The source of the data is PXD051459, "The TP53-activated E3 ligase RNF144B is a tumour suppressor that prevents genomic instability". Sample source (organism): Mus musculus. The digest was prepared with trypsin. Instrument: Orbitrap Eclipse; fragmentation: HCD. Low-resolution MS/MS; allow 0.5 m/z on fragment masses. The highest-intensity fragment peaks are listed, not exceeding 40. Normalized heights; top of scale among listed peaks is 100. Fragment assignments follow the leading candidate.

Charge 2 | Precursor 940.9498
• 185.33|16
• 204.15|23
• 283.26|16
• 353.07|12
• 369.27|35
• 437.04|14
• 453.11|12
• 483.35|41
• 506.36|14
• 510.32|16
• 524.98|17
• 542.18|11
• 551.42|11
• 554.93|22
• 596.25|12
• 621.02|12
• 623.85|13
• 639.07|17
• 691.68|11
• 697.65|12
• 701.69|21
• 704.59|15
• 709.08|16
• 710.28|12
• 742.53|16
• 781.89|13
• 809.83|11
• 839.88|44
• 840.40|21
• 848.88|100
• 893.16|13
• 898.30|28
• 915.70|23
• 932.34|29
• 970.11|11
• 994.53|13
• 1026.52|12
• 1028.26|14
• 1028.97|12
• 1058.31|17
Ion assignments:
- 369.27: y3
- 483.35: y4
- 596.25: y5
- 898.30: y8
- 1058.31: y9
- 848.88: y16++
- 353.07: b4
- 639.07: b7
- 839.88: y16-H2O++
- 709.08: b8-NH3
Peptide: PSPANTASPC[+57.0215]TSNINPPR
Chance of being right: 99%
Precursor mass error: +0.2 ppm; Cleavages seen: 8 of 17; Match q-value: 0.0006; Protein: La-related protein 4 (Larp4, Q8BWW4); Position in protein: 585-602; Organism: Mus musculus; Precursor neutral mass: 1879.885 Da; Residues the ladder does not order: P1-S2, P3-A4, N5-A7, S8-P9, T11-N13, P16-R18